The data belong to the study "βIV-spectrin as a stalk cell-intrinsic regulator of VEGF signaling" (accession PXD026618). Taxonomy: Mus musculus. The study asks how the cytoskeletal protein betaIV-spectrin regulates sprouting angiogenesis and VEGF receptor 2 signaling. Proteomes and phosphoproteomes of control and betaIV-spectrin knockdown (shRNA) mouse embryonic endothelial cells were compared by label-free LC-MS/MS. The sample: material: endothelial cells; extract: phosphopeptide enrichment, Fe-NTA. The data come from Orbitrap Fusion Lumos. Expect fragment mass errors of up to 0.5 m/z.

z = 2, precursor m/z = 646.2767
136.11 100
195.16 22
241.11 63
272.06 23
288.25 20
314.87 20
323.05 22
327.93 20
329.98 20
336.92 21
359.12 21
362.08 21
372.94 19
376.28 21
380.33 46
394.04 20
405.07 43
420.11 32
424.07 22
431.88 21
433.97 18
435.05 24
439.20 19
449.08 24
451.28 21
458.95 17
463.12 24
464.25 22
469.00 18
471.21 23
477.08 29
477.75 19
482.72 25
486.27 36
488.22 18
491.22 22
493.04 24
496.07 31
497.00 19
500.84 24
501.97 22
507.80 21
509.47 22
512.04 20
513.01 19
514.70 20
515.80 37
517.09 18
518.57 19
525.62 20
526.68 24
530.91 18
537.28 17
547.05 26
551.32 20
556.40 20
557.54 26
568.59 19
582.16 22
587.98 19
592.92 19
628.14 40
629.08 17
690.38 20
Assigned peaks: 241.11 [b2], 380.33 [y7-H3PO4++], 496.07 [y4], 435.05 [b4], 272.06 [y2], 359.12 [y3], 690.38 [y6]
Match: [Ammonia-loss]-QEPPS[Phospho]PPHSPR (99%)
Modified residues: ammonia loss on the N-terminus and phosphorylation on S5; Elemental formula: C53H79N16O20P; Bonds covered: 6 of 10; Protein: Heat shock factor protein 1 (Hsf1, P38532); Protein positions: 299-309; Observed mass: 1290.539 Da